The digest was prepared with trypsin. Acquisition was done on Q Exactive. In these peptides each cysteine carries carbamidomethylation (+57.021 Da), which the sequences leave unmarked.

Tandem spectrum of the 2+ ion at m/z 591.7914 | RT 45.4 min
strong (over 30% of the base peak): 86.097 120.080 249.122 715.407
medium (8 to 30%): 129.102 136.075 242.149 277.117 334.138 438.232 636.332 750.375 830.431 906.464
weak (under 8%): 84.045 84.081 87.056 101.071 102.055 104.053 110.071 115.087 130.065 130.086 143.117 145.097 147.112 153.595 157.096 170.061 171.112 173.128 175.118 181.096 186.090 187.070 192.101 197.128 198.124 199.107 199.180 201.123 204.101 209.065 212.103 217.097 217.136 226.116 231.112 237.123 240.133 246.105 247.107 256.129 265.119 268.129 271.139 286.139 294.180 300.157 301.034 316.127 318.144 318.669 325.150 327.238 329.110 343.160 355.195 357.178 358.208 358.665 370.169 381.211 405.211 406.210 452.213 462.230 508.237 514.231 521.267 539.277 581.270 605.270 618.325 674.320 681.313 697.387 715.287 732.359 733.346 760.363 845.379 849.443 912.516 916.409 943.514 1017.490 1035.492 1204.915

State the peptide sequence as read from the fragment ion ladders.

For precursor m/z 591.7914 and charge 2+: neutral mass 1181.568 Da.

With water plus a proton (19.018) as the starting point, the y ladder from the C-terminus reads:
y1 147.112: +128.094 = K
y2 294.180: +147.068 = F
y3 381.211: +87.031 = S
y4 438.232: +57.021 = G
y5 539.277: +101.045 = T
y6 636.332: +97.055 = P
y7 750.375: +114.043 = N
y8 849.443: +99.068 = V
y9 906.464: +57.021 = G
Step from the last y ion to MH+: 276.11 = a gap consistent with E + F

b series from the N-terminal end, starting value H+ (1.007):
b2 277.117: +276.110 = a gap consistent with E + F
b3 334.138: +57.021 = G

Partial sequence: [gap 276.110]GVNPTGSFK.

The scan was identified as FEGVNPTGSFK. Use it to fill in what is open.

FE accounts for the 276.110 gap (calc. 276.111).
The peptide's calculated mass is 1181.572 Da.

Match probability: 99%
Matched peaks: {"immonium E-H2O": 84.045, "immonium K-NH3": 84.081, "immonium N": 87.056, "immonium E": 102.055, "immonium F": 120.080, "y1-H2O": 129.102, "y1-NH3": 130.086, "y1": 147.112, "internal GV": 157.096, "internal PT-CO": 171.112, "internal PT-H2O": 181.096, "internal EG": 187.070, "internal PT": 199.107, "internal NP": 212.103, "a2": 249.122, "internal PTG": 256.129, "internal EGV-H2O": 268.129, "internal GVN": 271.139, "b2": 277.117, "internal EGV": 286.139, "y2": 294.180, "b3-H2O": 316.127, "y6 2+": 318.669, "b3": 334.138, "internal PTGS": 343.160, "internal NPTG": 370.169, "y3": 381.211, "y4": 438.232, "y5-H2O": 521.267, "y5": 539.277, "y6-H2O": 618.325, "y6": 636.332, "y7-H2O": 732.359, "y7-NH3": 733.346, "y7": 750.375, "y8": 849.443, "y9": 906.464, "y10-H2O": 1017.490}